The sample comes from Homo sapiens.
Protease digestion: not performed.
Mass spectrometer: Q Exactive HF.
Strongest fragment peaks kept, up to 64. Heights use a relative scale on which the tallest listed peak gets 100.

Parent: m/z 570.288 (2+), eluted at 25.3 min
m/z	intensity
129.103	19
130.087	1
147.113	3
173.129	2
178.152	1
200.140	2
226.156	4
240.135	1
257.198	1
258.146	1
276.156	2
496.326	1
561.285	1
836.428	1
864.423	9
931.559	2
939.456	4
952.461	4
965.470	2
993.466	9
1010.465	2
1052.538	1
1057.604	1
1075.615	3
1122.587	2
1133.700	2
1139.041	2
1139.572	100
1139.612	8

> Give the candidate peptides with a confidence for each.
SLYRQSEEK - 0.99

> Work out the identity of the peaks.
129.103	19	y1-H2O
130.087	1	y1-NH3
147.113	3	y1
173.129	2	a2
178.152	1	?
200.140	2	?
226.156	4	?
240.135	1	?
257.198	1	?
258.146	1	y2-H2O
276.156	2	y2
496.326	1	?
561.285	1	p-H2O 2+
836.428	1	a7
864.423	9	b7
931.559	2	?
939.456	4	y7
952.461	4	?
965.470	2	a8
993.466	9	b8
1010.465	2	?
1052.538	1	y8
1057.604	1	?
1075.615	3	?
1122.587	2	?
1133.700	2	?
1139.041	2	?
1139.572	100	p
1139.612	8	?

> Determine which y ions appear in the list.
y1, y2, y7 and y8.

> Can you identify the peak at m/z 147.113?
At m/z 147.113: y1, corresponding to the last residue (K), charge 1+.